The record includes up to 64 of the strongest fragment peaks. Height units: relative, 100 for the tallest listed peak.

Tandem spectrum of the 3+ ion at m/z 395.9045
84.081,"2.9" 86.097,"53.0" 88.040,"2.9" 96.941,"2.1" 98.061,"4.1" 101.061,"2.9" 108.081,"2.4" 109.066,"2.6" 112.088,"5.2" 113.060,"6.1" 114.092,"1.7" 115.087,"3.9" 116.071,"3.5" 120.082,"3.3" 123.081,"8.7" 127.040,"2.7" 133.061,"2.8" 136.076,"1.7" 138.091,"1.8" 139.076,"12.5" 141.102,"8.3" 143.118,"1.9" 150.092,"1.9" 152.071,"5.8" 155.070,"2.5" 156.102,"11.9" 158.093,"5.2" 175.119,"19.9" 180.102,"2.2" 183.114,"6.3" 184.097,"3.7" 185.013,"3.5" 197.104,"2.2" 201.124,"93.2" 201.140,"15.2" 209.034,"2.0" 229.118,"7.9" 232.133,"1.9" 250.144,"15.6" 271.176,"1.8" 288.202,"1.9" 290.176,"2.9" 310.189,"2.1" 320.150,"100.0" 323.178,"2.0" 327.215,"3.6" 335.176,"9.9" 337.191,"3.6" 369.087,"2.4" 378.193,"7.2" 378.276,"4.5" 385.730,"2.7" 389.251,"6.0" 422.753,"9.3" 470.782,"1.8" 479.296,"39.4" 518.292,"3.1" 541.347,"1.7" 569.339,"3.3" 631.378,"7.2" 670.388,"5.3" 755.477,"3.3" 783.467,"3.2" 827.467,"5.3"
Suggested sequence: DILGRLETLR
Reliability: 99%
Monoisotopic mass: 1184.6877 Da; Precursor error: +3.3 ppm; Explained intensity: 47%; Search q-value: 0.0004; Protein match: Stress-induced protein (NITMOv2_2080, A0A0K2GD28); Location: 155-164; Observed mass: 1184.692 Da
Identified fragments:
84.081,"2.9" [none] 86.097,"53.0" [imm. L/I] 88.040,"2.9" [a1] 96.941,"2.1" [none] 98.061,"4.1" [none] 101.061,"2.9" [none] 108.081,"2.4" [none] 109.066,"2.6" [none] 112.088,"5.2" [imm. R-NH3] 113.060,"6.1" [none] 114.092,"1.7" [none] 115.087,"3.9" [none] 116.071,"3.5" [none] 120.082,"3.3" [none] 123.081,"8.7" [none] 127.040,"2.7" [none] 133.061,"2.8" [none] 136.076,"1.7" [none] 138.091,"1.8" [none] 139.076,"12.5" [none] 141.102,"8.3" [none] 143.118,"1.9" [none] 150.092,"1.9" [none] 152.071,"5.8" [none] 155.070,"2.5" [none] 156.102,"11.9" [none] 158.093,"5.2" [y1-NH3] 175.119,"19.9" [y1] 180.102,"2.2" [none] 183.114,"6.3" [none] 184.097,"3.7" [none] 185.013,"3.5" [none] 197.104,"2.2" [none] 201.124,"93.2" [a2] 201.140,"15.2" [none] 209.034,"2.0" [none] 229.118,"7.9" [b2] 232.133,"1.9" [none] 250.144,"15.6" [none] 271.176,"1.8" [y2-NH3] 288.202,"1.9" [y2] 290.176,"2.9" [none] 310.189,"2.1" [none] 320.150,"100.0" [none] 323.178,"2.0" [none] 327.215,"3.6" [internal-LGR] 335.176,"9.9" [none] 337.191,"3.6" [none] 369.087,"2.4" [none] 378.193,"7.2" [none] 378.276,"4.5" [none] 385.730,"2.7" [y6-NH3(2+)] 389.251,"6.0" [y3] 422.753,"9.3" [y7(2+)] 470.782,"1.8" [y8-NH3(2+)] 479.296,"39.4" [y8(2+)] 518.292,"3.1" [y4] 541.347,"1.7" [none] 569.339,"3.3" [none] 631.378,"7.2" [y5] 670.388,"5.3" [none] 755.477,"3.3" [none] 783.467,"3.2" [none] 827.467,"5.3" [y7-NH3]

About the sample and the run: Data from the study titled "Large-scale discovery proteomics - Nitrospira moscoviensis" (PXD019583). The sample was sourced from Nitrospira moscoviensis. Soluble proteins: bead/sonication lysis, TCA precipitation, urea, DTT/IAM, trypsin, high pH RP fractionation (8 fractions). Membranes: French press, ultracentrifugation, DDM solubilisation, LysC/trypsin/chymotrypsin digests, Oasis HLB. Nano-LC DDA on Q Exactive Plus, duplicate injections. Recorded for this sample: strain: M-1; genome: NZ_CP011801.1; material: cells; medium: NOB mineral salts medium with nitrite; setting: membrane bioreactor, steady state; extract: membrane protein fraction (DDM solubilised). Enzyme used for proteolysis: trypsin.